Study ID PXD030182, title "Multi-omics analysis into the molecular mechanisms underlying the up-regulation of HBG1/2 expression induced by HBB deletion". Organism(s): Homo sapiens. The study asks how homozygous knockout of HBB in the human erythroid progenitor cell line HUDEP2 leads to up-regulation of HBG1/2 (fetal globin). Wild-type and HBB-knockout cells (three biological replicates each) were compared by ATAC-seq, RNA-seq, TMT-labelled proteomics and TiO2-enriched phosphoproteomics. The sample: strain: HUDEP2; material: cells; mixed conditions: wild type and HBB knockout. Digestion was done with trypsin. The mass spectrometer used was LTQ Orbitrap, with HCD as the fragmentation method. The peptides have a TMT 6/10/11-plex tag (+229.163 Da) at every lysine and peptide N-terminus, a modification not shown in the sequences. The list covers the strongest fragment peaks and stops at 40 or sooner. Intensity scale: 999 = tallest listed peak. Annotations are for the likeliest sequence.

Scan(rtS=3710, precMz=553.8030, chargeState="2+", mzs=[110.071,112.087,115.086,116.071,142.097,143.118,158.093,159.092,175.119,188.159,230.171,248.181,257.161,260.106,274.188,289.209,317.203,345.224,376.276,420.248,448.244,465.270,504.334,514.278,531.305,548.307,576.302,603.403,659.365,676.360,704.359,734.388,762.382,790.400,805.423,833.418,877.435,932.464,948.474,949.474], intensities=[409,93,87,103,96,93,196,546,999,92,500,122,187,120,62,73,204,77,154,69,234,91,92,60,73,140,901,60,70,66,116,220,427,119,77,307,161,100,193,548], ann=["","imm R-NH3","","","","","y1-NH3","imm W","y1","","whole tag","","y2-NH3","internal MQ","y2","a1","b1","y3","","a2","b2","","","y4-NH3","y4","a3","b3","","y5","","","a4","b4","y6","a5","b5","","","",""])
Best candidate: SMQWAVR (almost certain)
Mods: only the fixed ones | Formula: C46[13C]4H80N13[15N]O12S | Mass error: +0.8 ppm | Matched intensity: 69% | Backbone bonds with an ion: 6 of 6 | Order not fixed by the main ion series: none